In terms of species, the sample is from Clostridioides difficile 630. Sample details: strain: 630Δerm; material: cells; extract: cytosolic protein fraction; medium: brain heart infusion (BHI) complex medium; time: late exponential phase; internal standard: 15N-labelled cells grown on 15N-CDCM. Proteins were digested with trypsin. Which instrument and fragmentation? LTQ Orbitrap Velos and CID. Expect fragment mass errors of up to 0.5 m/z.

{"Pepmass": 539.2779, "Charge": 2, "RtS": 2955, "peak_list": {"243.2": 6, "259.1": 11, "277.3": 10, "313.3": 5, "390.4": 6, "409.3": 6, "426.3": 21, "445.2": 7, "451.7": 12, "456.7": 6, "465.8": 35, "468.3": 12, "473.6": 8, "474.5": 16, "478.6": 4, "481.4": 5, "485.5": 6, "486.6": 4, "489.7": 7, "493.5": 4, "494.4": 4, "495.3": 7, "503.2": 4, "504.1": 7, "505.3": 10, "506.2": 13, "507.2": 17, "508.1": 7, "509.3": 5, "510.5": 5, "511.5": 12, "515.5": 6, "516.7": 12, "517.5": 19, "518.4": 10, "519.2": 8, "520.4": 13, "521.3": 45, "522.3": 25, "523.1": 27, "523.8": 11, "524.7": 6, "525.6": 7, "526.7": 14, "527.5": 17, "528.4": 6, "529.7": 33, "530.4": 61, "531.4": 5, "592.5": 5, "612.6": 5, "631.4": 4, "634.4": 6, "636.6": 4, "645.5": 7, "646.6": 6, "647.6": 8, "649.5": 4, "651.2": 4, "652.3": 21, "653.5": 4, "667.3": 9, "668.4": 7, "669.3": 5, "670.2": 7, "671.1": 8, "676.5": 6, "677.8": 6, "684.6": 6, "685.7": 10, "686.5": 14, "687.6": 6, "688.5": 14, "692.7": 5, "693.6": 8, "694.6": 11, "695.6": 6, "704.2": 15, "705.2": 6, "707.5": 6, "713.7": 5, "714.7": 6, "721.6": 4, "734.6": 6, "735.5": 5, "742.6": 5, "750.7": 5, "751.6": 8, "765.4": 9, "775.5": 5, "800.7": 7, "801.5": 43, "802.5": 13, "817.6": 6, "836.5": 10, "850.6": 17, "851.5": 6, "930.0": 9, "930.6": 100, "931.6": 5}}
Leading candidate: KLALDM(+15.99)LEE, very high, 98%
Molecular formula: C46H80N10O17S
Precursor mass error: -1.0 ppm
Bonds covered: 6 of 8
Taxon: Clostridioides difficile
Neutral mass: 1076.541 Da
Residues whose order the peaks leave open: K1-L2, D5-M6
Assignments:
277.3: y2
313.3: b3
390.4: y3
409.3: b4-NH3
426.3: b4
465.8: b8++
530.4: precursor-H2O++
634.4: y5-H2O
652.3: y5
653.5: y5 M+1
688.5: b6
765.4: y6
801.5: b7
802.5: b7 M+1
836.5: y7
930.6: b8